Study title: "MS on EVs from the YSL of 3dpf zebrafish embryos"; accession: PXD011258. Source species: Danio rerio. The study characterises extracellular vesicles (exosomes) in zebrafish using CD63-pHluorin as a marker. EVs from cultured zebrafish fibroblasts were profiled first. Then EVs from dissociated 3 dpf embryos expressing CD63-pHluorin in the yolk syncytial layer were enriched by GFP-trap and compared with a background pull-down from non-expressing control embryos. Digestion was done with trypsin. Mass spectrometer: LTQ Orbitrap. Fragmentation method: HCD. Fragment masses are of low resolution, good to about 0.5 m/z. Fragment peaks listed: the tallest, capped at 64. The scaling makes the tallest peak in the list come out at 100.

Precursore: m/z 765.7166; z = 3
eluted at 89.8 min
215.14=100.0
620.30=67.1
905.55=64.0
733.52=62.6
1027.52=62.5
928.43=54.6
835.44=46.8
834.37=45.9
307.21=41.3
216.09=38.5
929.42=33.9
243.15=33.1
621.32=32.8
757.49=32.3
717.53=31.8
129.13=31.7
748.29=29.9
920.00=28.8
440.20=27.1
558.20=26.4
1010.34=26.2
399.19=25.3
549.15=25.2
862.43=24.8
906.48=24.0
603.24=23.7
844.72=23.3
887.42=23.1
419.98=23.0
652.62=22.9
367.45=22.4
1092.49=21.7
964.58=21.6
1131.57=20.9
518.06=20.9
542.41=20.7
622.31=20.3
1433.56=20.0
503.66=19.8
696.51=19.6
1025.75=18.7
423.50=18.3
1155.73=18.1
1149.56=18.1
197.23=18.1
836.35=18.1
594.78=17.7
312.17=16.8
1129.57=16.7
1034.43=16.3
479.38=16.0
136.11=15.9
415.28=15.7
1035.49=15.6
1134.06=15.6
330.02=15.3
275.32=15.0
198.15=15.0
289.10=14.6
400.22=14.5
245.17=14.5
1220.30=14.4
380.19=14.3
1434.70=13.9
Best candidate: EISQYKLPGMNEATLAEIC(+57.02)K
Reliability: firm, 99%
Modified residues: carbamidomethylation on C19; Molecular formula: C99H163N25O33S2; Theoretical neutral mass: 2294.1287 Da; Error: -0.3 ppm; Intensity explained: 48%; Cleavages seen: 10 of 19; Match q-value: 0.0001; Protein match: Apolipoprotein Bb, tandem duplicate 1 isoform X1 (apobb.1, A0A8M2B7H0); Protein's organism: Danio rerio; Precursor neutral mass: 2294.128 Da; Order not fixed by the main ion series: E1-I2, Q4-L7, P8-N11, E17-I18, C19-K20
Identified fragments: 129.13 is y1-H2O, 136.11 is immonium Y, 215.14 is a2, 243.15 is b2, 275.32 is y4++, 289.10 is y2-H2O, 307.21 is y2, 312.17 is b3-H2O, 330.02 is b3, 367.45 is y6++, 440.20 is b4-H2O, 518.06 is y9++, 549.15 is y4, 603.24 is b5-H2O or y5-NH3, 620.30 is y5, 717.53 is y13++, 733.52 is y6, 834.37 is y7, 862.43 is b7, 887.42 is y8-H2O, 905.55 is y8, 906.48 is y8 isotope, 1034.43 is y9, 1129.57 is b10-H2O, 1131.57 is y10-NH3, 1433.56 is y13, 1434.70 is y13 isotope